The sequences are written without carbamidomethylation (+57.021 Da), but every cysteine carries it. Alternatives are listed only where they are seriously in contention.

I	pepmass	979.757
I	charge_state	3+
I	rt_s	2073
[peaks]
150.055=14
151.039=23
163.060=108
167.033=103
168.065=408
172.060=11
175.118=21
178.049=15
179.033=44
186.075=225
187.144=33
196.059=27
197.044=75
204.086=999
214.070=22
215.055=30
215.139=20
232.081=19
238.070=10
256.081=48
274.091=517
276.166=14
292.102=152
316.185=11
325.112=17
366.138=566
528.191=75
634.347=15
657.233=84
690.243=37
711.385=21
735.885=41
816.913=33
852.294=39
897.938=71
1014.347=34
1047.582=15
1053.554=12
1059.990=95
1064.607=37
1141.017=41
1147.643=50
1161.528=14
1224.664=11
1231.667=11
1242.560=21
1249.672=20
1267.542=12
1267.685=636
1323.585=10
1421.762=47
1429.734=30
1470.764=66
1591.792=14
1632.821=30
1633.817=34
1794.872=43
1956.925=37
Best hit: TLTLFN(HexNAc3Hex6NeuAc1)VTR, probability 0.90
Intensity explained: 79%
Bond coverage: 4 of 8
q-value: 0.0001
Precursor neutral mass: 2936.249 Da
Order taken from the database: T1-L2, L4-V7
Assigned peaks: HexNAc-2H2O (168.065), y(1)+ (175.118), HexNAc-H2O (186.075), a(2)+ (187.144), HexNAc (204.086), b(2)+ (215.139), NeuAc-H2O (274.091), y(2)+ (276.166), NeuAc (292.102), b(3)+ (316.185), HexHexNAc (366.138), Hex2HexNAc (528.191), Y1++ (634.347), HexHexNAcNeuAc (657.233), Y2++ (735.885), Y3++ (816.913), Y4++ (897.938), Y0+ (1064.607), Y1+ (1267.685), Y2+ (1470.764), Y3+ (1632.821), Y3+ 13C (1633.817), Y4+ (1794.872), Y5+ (1956.925)

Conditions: Peptides were generated by digestion with trypsin. Fragmentation technique: HCD.